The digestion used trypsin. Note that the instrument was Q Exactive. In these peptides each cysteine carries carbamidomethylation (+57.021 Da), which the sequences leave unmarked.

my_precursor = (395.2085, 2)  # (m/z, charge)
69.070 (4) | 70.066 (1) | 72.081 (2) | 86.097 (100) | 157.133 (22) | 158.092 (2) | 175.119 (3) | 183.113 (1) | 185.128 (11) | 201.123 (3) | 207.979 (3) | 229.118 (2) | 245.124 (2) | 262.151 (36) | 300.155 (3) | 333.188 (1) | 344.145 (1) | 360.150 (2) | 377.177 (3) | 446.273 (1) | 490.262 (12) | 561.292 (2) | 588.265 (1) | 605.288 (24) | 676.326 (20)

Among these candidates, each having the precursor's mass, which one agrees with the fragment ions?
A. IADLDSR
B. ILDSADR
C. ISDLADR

Candidate A.

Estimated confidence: almost certain, 99%
Fragment ions: {"86.097": "imm L/I", "157.133": "a2", "158.092": "y1-NH3", "175.119": "y1", "185.128": "b2", "201.123": "int(DL-CO)", "229.118": "int(DL)", "245.124": "y2-NH3", "262.151": "y2", "300.155": "b3", "344.145": "int(DLD)", "360.150": "y3-NH3", "377.177": "y3", "490.262": "y4", "588.265": "y5-NH3", "605.288": "y5", "676.326": "y6"}